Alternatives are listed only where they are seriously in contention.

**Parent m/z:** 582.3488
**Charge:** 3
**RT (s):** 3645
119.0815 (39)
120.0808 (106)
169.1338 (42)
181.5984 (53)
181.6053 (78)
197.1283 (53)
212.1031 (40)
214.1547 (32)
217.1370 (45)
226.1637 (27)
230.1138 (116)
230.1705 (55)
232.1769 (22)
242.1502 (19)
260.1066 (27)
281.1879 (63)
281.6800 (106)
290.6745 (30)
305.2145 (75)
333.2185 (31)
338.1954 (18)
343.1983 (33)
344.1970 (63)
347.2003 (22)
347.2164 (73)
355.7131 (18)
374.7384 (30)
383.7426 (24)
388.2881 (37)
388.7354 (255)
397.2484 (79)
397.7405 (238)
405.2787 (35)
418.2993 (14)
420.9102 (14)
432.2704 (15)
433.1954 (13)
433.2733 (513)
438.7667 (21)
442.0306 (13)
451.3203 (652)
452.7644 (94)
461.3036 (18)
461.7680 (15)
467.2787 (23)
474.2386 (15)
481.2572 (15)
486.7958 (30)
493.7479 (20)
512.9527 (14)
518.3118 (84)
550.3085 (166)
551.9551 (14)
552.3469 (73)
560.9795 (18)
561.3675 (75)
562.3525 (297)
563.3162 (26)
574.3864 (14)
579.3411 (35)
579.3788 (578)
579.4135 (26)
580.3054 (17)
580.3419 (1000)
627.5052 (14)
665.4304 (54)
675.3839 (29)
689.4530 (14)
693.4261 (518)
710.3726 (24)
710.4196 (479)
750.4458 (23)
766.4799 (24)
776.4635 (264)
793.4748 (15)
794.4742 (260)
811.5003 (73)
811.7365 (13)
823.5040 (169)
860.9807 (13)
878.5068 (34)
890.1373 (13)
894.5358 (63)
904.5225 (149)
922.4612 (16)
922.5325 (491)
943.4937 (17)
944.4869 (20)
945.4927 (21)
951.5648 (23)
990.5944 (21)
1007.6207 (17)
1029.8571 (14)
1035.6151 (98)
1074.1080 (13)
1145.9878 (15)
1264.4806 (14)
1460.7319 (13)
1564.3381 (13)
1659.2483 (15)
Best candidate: [TMTpro]-QFLTQLMQK[TMTpro]
Conf.: confident
Modified residues: a TMTpro tag on the N-terminus and a TMTpro tag on K9
Molecular formula: C67[13C]14H135N15[15N]4O20S
Calculated mass: 1744.0203 Da
Mass error: +2.5 ppm
Share of listed intensity explained: 72%
Peaks accounted for: 451.3203 y1; 226.1637 y1++; 579.3788 y2; 710.4196 y3; 355.7131 y3++; 823.5040 y4; 951.5648 y5; 433.2733 b1; 580.3419 b2; 693.4261 b3; 794.4742 b4; 922.5325 b5; 1035.6151 b6; 561.3675 y2-H2O; 562.3525 y2-NH3; 281.6800 y2-NH3++; 347.2003 y3-NH3++; 563.3162 b2-NH3; 776.4635 b4-H2O; 904.5225 b5-H2O; 405.2787 a1; 552.3469 a2; 665.4304 a3; 766.4799 a4; 894.5358 a5; 1007.6207 a6; 212.1031 internal-TQ-H2O; 214.1547 internal-QL-CO; 230.1138 internal-TQ; 242.1502 internal-QL; 260.1066 internal-MQ; 343.1983 internal-LTQ; 474.2386 internal-TQLM; 120.0808 imm(F); 305.2145 whole tag

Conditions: The biological material was derived from Mus musculus. The sample: multiplex: pooled TMTpro-16plex channels of mixed experimental conditions. Digestion enzyme: trypsin. Spectra were acquired by HCD fragmentation; the instrument was Orbitrap Eclipse.